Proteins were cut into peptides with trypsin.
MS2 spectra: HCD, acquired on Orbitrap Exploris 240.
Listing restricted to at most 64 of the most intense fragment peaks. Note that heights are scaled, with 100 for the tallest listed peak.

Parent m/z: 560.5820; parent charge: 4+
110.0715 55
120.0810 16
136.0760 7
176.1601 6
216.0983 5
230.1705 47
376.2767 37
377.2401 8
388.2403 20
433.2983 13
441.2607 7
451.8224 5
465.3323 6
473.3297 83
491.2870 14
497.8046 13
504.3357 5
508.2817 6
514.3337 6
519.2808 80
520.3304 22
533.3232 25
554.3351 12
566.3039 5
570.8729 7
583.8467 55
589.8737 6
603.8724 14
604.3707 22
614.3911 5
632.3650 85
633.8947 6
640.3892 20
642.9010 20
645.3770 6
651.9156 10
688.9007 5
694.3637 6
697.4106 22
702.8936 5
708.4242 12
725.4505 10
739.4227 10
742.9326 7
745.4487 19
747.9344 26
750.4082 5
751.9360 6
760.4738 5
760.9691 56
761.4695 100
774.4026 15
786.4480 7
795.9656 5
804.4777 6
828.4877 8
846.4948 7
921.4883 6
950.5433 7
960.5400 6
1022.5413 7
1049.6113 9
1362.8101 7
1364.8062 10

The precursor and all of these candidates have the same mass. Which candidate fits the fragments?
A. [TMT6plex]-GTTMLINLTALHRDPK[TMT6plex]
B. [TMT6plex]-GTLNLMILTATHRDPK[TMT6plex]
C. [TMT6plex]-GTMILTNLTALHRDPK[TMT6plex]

C, [TMT6plex]-GTMILTNLTALHRDPK[TMT6plex].

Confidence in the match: firm
Peak identities: H immonium (110.0715); TN internal (216.0983); intact tag (230.1705); y_1 (376.2767); b_2 (388.2403); y_5^2 (441.2607); y_2 (473.3297); a_3 (491.2870); y_6^2 (497.8046); b_3 (519.2808); y_7^2 (533.3232); y_8^2 (583.8467); a_4 (604.3707); b_4 (632.3650); y_9^2 (640.3892); y_10-NH3^2 (688.9007); y_10^2 (697.4106); b_12-H2O^2 (739.4227); b_5 (745.4487); y_11^2 (747.9344); y_12-NH3^2 (795.9656); y_12^2 (804.4777); b_6-H2O (828.4877); b_6 (846.4948); b_7 (960.5400)